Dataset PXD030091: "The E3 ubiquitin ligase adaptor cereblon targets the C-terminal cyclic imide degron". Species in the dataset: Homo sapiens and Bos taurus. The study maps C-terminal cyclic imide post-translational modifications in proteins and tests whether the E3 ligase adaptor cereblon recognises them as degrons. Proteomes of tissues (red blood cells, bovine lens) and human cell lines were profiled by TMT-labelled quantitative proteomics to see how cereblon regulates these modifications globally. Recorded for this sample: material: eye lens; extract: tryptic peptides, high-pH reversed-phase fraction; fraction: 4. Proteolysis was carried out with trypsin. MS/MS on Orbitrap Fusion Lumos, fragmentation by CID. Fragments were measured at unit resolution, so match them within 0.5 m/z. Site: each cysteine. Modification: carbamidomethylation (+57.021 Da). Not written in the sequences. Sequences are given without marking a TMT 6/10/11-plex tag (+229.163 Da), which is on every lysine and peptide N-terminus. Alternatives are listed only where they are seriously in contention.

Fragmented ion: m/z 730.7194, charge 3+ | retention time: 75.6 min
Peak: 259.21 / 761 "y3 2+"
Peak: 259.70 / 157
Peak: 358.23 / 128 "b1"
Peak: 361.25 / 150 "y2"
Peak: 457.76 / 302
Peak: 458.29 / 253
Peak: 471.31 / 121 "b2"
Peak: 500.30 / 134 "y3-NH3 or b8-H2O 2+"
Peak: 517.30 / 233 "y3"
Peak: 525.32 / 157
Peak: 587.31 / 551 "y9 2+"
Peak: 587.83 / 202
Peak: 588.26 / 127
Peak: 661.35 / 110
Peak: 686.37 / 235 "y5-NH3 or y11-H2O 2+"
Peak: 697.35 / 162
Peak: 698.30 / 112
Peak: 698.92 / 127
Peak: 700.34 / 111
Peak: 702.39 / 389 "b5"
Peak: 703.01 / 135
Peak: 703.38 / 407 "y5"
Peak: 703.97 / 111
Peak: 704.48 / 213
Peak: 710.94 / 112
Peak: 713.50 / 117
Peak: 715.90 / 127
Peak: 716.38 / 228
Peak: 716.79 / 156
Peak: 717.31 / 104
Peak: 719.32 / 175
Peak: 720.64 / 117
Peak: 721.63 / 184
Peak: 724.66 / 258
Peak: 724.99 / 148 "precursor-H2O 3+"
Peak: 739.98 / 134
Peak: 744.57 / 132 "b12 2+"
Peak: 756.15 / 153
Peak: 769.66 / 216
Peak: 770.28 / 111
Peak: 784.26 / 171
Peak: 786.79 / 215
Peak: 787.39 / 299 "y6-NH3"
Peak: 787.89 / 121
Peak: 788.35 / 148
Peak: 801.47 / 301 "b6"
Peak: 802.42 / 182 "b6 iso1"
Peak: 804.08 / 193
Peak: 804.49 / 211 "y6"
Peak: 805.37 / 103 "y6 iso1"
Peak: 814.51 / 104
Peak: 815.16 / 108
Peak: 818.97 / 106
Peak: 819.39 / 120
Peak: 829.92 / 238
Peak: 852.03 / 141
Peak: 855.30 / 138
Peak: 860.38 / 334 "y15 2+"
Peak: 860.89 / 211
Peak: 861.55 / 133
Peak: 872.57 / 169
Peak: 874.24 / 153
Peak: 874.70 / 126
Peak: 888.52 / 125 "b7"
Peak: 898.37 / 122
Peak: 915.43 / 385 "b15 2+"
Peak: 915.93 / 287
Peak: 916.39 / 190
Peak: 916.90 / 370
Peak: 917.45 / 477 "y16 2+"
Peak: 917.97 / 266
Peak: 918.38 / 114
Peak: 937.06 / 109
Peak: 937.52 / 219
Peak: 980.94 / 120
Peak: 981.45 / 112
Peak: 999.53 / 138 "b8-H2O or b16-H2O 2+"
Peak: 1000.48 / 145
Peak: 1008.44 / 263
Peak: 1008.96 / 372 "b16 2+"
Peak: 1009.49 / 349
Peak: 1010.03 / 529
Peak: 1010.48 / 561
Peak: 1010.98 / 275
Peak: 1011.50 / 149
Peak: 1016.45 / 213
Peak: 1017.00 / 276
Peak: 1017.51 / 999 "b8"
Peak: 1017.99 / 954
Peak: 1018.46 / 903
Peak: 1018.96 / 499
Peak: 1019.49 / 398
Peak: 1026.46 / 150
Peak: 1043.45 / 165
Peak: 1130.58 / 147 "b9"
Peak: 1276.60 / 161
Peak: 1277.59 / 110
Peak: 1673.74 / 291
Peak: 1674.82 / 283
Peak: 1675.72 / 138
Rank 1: QLSSGVSEIQQTADRWR (99%)
Modified residues: only the fixed ones
Chemical formula: C90[13C]4H153N28[15N]O31
Error: -1.3 ppm
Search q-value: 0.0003
Protein: Heat shock protein beta-1 (HSPB1, Q3T149)
Observed mass: 2189.136 Da
Order taken from the database: S3-G5, A13-D14